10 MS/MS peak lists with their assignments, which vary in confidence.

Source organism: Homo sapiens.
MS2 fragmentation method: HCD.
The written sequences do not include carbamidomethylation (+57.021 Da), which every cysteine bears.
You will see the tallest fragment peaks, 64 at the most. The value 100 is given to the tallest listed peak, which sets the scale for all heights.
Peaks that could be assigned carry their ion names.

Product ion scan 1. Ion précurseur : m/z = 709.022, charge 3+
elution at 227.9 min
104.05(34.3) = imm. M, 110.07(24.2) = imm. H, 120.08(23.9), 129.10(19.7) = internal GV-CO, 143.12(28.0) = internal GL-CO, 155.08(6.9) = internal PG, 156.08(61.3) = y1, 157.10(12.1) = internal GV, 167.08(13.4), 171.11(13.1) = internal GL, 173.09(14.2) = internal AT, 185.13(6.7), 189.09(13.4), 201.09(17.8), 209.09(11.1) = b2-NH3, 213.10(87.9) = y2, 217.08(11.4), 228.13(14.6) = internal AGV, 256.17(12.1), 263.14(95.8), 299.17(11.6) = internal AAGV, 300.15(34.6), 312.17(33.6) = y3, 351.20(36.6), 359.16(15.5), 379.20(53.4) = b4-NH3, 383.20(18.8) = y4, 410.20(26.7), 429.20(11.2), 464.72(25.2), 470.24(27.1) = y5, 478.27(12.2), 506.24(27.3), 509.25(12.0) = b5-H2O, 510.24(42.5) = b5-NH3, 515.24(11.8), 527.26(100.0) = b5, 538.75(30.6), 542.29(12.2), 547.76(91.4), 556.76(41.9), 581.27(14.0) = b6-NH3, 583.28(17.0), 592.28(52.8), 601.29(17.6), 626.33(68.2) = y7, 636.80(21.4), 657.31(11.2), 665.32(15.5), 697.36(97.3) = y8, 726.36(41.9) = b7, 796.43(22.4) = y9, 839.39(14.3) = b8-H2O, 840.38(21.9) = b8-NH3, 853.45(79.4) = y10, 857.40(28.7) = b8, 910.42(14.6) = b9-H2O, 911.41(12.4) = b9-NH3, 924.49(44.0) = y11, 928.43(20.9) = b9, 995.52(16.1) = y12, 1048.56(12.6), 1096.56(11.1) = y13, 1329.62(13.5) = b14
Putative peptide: QPGLMAQMATTAAGVAVGSAVGH
Reliability: confident, 99%
Close rivals: none
Modified residues: none
Matched intensity: 61%
Precursor neutral mass: 2124.044 Da

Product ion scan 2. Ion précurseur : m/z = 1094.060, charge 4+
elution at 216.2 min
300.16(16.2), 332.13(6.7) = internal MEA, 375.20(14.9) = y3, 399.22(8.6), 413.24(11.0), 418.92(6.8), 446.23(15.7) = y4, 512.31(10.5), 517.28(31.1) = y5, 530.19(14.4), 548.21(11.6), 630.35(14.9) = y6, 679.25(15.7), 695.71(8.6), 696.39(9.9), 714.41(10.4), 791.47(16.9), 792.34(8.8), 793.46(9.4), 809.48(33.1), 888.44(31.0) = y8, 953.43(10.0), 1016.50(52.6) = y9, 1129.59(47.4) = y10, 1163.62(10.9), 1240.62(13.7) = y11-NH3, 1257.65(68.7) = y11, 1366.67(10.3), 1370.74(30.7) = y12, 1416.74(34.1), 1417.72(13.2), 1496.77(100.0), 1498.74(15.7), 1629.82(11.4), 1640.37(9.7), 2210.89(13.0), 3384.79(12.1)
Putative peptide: TRASREEILAQAKENEKKLKSMEAEMIQLQEELAAAER at M+1
Reliability: doubtful, 30%
Close rivals: TRASREEILAQAKEN(+0.98)EKKLKSMEAEMIQLQEELAAAER (doubtful, 20%); TRASREEILAQ(+0.98)AKENEKKLKSMEAEMIQLQEELAAAER (doubtful, 10%)
Precursor neutral mass: 4372.211 Da (M+1 peak)

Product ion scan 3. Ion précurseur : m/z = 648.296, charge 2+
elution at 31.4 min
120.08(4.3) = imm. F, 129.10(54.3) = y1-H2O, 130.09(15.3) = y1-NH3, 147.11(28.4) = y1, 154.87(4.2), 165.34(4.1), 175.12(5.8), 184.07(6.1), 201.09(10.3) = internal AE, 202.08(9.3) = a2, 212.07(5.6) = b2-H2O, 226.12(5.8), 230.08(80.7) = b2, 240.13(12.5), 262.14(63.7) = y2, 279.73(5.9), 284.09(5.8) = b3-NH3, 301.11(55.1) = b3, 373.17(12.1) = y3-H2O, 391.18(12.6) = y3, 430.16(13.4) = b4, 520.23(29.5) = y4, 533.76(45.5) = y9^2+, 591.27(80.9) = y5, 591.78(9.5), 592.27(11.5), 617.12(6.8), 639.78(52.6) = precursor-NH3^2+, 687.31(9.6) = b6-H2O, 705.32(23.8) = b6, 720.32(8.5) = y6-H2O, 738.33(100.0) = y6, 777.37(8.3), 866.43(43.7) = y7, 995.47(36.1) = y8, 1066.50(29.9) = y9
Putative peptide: NDAEKFAEEDK
Reliability: confident, 99%
Close rivals: none
Modified residues: none
Matched intensity: 91%
From protein: Endoplasmic reticulum chaperone BiP (HSPA5, P11021)
Residues: 543-553
Organism: Homo sapiens
Precursor neutral mass: 1294.577 Da

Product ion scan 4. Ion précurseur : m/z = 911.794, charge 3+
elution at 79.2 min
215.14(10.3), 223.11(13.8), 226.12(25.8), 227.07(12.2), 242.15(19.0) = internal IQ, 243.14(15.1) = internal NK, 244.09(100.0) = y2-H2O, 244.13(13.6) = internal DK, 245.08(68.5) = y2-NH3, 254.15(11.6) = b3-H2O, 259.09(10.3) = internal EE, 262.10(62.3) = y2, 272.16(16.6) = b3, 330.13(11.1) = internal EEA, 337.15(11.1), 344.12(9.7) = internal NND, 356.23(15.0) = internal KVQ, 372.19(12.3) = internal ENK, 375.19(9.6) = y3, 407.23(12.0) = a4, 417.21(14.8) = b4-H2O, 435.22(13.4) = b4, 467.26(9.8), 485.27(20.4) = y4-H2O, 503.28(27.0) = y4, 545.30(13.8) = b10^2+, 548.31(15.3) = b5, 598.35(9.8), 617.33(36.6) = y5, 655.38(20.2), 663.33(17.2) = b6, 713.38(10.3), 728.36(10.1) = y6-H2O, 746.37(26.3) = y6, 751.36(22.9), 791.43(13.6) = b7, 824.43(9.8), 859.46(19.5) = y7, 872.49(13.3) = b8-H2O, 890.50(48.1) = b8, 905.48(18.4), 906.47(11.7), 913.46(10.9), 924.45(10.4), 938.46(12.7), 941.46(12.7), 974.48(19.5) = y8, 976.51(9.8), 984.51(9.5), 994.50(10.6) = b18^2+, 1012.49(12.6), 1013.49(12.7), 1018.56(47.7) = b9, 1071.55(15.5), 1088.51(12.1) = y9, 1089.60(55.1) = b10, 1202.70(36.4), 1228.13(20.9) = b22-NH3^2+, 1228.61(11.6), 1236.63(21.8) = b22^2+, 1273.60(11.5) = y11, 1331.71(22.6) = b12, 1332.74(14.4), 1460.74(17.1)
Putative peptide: LASYLDKVQALEEANNDLENKIQD
Reliability: confident, 99%
Close rivals: none
Modified residues: none
Matched intensity: 71%
From protein: Keratin, type I cytoskeletal 9 (KRT9, P35527)
Residues: 164-187
Organism: Homo sapiens
Precursor neutral mass: 2732.360 Da

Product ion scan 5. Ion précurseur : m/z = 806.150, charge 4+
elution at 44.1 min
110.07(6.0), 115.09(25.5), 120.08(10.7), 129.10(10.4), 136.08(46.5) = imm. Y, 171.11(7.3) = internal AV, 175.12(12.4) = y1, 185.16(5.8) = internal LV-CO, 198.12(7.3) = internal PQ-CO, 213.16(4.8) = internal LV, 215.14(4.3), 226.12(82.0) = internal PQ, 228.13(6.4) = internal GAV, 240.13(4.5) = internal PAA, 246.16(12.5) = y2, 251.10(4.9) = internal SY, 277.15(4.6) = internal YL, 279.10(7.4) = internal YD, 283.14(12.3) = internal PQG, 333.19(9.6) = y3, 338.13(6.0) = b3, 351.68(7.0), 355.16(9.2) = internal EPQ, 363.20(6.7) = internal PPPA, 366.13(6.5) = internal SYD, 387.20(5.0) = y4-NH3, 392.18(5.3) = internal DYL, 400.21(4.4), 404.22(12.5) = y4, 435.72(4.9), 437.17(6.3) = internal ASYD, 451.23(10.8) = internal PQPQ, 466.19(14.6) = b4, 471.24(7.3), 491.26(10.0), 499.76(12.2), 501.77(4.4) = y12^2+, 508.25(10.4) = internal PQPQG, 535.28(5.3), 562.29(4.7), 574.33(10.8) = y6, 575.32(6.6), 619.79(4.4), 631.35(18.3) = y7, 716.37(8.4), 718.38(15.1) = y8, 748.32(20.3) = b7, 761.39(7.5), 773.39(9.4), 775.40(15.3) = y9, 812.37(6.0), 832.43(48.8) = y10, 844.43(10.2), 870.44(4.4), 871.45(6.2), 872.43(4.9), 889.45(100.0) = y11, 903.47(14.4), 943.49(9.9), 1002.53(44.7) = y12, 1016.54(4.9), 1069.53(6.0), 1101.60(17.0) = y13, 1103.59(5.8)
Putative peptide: (-17.03)-QEPQPQGPPPAAGAVASYDYLVIGGGSGGLASAR
Reliability: fairly confident, 90%
Close rivals: none
Modified residues: cyclisation to pyroglutamate on the N-terminus
Matched intensity: 74%
From protein: Glutathione reductase, mitochondrial (GSR, P00390)
Residues: 48-81
Organism: Homo sapiens
Precursor neutral mass: 3220.571 Da

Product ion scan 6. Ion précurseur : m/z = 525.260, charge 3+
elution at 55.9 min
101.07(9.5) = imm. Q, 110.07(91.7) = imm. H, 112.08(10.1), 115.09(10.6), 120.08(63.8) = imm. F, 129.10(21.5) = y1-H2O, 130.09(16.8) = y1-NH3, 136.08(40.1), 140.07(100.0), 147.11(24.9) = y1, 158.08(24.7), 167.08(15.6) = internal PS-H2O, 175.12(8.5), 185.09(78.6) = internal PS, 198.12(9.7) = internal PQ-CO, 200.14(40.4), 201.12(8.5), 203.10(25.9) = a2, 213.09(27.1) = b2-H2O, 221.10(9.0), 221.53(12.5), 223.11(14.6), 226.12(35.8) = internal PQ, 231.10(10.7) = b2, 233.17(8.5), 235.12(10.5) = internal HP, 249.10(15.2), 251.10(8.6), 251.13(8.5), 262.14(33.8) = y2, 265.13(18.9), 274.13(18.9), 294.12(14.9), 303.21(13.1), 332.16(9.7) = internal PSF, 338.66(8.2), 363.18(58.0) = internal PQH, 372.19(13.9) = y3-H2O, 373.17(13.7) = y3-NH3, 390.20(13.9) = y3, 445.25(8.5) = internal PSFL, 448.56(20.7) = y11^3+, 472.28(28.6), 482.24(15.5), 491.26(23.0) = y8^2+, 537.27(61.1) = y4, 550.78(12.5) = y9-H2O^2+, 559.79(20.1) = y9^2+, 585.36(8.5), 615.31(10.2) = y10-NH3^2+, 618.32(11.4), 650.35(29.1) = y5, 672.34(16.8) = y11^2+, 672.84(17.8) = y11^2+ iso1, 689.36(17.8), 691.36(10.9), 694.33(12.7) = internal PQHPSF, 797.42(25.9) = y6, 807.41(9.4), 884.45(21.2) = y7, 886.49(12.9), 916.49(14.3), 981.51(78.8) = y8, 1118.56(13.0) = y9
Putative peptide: Q(+0.98)TPQHPSFLFQDK
Reliability: confident, 99%
Close rivals: none
Modified residues: deamidation on Q1
Matched intensity: 65%
From protein: Galectin-3-binding protein (LGALS3BP, Q08380)
Residues: 462-474
Organism: Homo sapiens
Precursor neutral mass: 1572.758 Da

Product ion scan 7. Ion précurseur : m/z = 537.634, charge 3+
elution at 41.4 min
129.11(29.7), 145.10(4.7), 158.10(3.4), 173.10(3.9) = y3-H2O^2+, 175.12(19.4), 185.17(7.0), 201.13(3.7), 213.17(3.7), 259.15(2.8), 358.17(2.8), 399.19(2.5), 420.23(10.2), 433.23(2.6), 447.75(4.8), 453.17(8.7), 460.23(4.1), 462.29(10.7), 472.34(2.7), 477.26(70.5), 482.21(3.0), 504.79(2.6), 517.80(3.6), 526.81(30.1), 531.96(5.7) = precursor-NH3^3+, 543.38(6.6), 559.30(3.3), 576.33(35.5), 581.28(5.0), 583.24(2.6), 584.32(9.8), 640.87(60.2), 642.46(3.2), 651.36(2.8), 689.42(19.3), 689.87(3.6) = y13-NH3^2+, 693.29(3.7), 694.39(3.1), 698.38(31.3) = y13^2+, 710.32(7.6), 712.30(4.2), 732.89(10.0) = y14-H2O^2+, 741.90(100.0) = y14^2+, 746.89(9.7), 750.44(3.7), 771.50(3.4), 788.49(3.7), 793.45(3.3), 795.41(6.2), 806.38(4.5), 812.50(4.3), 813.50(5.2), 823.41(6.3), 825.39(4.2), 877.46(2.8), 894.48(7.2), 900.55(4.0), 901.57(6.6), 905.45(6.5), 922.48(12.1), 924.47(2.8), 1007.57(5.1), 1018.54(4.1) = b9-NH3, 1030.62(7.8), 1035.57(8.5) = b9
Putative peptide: KSQ(+0.98)IHDIVLVGGSTR
Reliability: tentative, 60%
Close rivals: none
Precursor neutral mass: 1609.880 Da

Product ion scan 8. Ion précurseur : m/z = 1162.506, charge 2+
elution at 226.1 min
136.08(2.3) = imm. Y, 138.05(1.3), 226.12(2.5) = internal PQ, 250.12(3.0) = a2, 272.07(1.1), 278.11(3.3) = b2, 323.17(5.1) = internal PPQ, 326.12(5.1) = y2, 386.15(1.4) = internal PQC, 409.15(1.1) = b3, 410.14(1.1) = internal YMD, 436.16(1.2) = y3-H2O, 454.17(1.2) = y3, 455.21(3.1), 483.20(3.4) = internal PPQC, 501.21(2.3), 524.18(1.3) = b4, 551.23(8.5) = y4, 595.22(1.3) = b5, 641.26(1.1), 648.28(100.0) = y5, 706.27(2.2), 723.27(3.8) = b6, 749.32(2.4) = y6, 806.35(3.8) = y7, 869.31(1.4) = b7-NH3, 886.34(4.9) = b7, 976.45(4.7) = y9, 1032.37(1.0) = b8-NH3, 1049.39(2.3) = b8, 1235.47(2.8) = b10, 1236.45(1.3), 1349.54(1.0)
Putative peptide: NYMDAQYYGEIGIGTPPQCF
Reliability: confident, 99%
Close rivals: none
Modified residues: only the fixed ones
Matched intensity: 93%
From protein: Cathepsin D (CTSD, P07339)
Residues: 73-92
Organism: Homo sapiens
Precursor neutral mass: 2322.997 Da

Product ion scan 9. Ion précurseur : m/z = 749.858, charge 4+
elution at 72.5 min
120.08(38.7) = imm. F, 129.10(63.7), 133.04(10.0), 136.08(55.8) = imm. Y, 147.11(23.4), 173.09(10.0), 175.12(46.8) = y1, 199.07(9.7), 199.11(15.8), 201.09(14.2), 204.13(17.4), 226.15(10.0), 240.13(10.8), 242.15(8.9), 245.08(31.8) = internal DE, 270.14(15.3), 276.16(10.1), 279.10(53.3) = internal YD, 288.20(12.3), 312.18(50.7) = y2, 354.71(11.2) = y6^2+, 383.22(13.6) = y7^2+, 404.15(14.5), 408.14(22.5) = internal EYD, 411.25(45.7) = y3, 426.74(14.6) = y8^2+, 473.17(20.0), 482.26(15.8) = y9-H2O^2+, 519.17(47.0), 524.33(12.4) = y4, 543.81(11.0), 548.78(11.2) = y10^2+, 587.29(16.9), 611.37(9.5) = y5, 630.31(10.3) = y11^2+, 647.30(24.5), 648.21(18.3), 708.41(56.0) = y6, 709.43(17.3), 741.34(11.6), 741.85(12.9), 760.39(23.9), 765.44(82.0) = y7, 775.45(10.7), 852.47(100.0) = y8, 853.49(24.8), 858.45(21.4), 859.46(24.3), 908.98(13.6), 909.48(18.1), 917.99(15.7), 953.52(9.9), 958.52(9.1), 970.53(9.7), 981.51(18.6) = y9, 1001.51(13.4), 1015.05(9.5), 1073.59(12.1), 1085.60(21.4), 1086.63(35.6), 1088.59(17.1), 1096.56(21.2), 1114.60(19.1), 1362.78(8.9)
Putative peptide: (+43.01)-SLSTFQQMWISKQEYDESGPSIVHR
Reliability: fairly confident, 90%
Close rivals: none
Modified residues: carbamylation on the N-terminus
Matched intensity: 48%
Precursor neutral mass: 2995.403 Da

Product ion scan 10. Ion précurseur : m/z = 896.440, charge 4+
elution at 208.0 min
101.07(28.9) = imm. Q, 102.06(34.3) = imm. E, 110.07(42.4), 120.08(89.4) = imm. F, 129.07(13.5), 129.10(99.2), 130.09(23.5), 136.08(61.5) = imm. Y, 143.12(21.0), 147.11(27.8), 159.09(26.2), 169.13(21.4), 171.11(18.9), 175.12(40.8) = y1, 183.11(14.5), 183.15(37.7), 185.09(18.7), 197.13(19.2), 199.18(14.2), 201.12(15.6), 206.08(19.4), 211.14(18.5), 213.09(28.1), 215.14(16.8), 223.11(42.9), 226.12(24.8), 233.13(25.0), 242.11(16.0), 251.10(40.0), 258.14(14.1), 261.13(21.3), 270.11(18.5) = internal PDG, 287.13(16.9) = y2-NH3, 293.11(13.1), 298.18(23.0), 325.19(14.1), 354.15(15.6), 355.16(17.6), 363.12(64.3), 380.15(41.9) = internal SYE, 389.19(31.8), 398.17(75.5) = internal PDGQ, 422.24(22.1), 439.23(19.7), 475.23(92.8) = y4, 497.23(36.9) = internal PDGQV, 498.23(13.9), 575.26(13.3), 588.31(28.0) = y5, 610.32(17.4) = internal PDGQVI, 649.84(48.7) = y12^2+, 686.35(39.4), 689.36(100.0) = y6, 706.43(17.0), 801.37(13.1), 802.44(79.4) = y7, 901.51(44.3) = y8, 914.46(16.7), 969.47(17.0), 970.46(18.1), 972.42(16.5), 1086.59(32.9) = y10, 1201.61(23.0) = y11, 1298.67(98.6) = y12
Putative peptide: FEQEM(+15.99)VRAAASSSPERSYELPDGQVITIGNER
Reliability: fairly confident, 90%
Close rivals: none
Modified residues: oxidation on M5
Matched intensity: 49%
From protein: Beta-actin-like protein 2 (ACTBL2, Q562R1)
Residues: 224-255
Organism: Homo sapiens
Precursor neutral mass: 3581.731 Da